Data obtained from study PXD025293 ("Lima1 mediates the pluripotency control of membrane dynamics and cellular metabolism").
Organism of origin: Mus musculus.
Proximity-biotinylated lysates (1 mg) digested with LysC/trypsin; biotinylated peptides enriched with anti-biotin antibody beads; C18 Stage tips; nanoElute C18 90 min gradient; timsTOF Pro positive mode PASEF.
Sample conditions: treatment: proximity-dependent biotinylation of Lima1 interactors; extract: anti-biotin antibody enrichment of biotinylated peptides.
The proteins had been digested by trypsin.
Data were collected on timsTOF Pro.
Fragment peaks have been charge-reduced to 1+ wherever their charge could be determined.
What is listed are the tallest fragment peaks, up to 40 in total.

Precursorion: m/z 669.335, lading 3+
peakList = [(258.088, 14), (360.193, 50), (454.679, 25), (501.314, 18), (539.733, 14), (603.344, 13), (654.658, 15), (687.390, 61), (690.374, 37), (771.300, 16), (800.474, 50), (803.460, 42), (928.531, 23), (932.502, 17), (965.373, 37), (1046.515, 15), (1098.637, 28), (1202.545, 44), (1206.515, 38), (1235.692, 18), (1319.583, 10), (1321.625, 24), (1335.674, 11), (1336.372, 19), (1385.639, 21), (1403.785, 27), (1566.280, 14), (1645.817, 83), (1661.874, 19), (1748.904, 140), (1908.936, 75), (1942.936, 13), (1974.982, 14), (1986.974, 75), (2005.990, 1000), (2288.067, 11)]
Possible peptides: {"PC[Carbamidomethyl]SEEPAHGLQLWVNLR": "very high, 99%"}
Calculated monoisotopic mass: 2004.9840 Da; Share of listed intensity explained: 76%; Bonds covered: 11 of 16; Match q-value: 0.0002; Neutral mass: 2004.983 Da
Peak annotations: 501.314 (y4), 687.390 (y5 +W), 800.474 (y6 +L), 928.531 (y7 +Q), 1098.637 (y9 +GL), 1235.692 (y10 +H), 1403.785 (y12 +PA), 1661.874 (y14 +EE), 1748.904 (y15 +S), 1908.936 (y16 +C[Carbamidomethyl]), 258.088 (b2 +PC[Carbamidomethyl]), 771.300 (b7), 454.679 (b8++ +H), 965.373 (b9 +G), 539.733 (b10++ +L), 1206.515 (b11 +Q), 1319.583 (b12 +L), 2005.990 (precursor)